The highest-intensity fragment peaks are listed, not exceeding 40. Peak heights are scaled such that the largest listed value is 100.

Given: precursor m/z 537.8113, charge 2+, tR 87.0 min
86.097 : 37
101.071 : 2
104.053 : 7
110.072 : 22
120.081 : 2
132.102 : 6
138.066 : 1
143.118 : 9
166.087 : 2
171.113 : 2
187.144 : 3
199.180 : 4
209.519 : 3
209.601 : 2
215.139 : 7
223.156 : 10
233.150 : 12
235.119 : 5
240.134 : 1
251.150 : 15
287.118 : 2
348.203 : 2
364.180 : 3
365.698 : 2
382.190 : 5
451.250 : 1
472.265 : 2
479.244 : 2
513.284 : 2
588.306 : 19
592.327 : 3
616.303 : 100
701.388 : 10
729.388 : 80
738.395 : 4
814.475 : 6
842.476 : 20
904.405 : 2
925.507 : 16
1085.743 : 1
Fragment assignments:
mz,ion
132.10,y1 +L
233.15,y2 +T
251.15,b2 +HL
382.19,b3 +M
479.24,b4 +P
616.30,b5 +H
729.39,b6 +L
842.48,b7 +L
472.27,b8++ +T
215.14,y2-H2O
364.18,b3-H2O
925.51,b8-H2O
223.16,a2
451.25,a4
588.31,a5
701.39,a6
814.48,a7
235.12,int. PH
348.20,int. PHL
86.10,immonium L/I
104.05,immonium M
110.07,immonium H
Proposed peptide: HLMPHLLTL
Match probability: 99%
PTMs: none; Molecular formula: C50H83N13O11S; Monoisotopic mass: 1073.6056 Da; Share of listed intensity explained: 89%; Cleavages seen: 7 of 8; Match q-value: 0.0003; Protein's organism: Homo sapiens; Precursor neutral mass: 1073.608 Da; Order not shown by the fragments: H1-L2

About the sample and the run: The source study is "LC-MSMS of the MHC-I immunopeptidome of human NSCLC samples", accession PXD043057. Species of origin: Homo sapiens. The sample: material: lung tumor tissue; clinical group: non-small cell lung carcinoma; extract: MHC class I immunoprecipitation (W6/32), eluted peptides. A protease was not used on the sample before the peptides were measured. For these measurements the instrument was orbitrap.